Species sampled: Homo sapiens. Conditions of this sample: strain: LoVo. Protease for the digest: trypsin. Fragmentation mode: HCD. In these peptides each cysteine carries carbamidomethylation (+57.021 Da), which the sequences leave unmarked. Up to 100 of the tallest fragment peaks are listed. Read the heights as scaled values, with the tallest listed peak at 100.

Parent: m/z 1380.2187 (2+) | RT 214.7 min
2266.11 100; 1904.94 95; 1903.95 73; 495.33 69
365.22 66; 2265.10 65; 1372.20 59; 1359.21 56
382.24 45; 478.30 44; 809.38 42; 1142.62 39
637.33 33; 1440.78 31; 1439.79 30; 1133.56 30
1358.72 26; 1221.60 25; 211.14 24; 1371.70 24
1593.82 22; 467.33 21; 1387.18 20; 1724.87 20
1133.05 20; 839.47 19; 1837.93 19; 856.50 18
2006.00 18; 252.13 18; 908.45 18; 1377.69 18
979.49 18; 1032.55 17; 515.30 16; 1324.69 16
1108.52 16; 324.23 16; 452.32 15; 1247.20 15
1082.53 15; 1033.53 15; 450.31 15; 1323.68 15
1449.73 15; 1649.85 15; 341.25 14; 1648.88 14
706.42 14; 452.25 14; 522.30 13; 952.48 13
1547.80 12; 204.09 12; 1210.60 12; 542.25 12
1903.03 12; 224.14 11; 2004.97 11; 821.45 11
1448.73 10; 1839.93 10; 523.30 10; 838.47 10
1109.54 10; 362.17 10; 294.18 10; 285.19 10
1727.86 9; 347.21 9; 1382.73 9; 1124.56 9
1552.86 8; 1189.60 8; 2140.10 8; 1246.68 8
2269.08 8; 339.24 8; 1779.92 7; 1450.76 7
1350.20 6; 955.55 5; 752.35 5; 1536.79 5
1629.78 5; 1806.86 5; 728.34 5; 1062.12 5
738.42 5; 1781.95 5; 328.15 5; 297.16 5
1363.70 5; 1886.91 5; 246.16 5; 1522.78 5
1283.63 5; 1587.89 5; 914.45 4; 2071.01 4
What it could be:
  (carb)-KPLLPYTPGSDVAGVIEAVGDNASAFK 0.80
  K(carb)PLLPYTPGSDVAGVIEAVGDNASAFK 0.20
From protein: Quinone oxidoreductase (CRYZ, Q08257)
Taxon: Homo sapiens
Peaks accounted for for the leading candidate:
294.18 y2 +FK
365.22 y3 +A
452.25 y4 +S
637.33 y6 +NA
752.35 y7 +D
809.38 y8 +G
908.45 y9 +V
979.49 y10 +A
1108.52 y11 +E
1221.60 y12 +I
1377.69 y14 +GV
1448.73 y15 +A
1547.80 y16 +V
1806.86 y19 +GSD
1903.95 y20 +P
952.48 y20^2
2004.97 y21 +T
2265.10 y23 +PY
1133.05 y23^2
1189.60 y24^2 +L
382.24 b3 +(carb)-KPL
495.33 b4 +L
856.50 b7 +PYT
1382.73 b13
347.21 y3-18
1886.91 y20-17
252.13 b2-17
478.30 b4-17
738.42 b6-17
838.47 b7-18
839.47 b7-17
467.33 a4
1371.70 p-17^2
211.14 int. PL
324.23 int. PLL
362.17 int. PYT
1133.56 y23^2+i
1372.20 p-17^2+i
1449.73 y15+i
1904.94 y20+i
2266.11 y23+i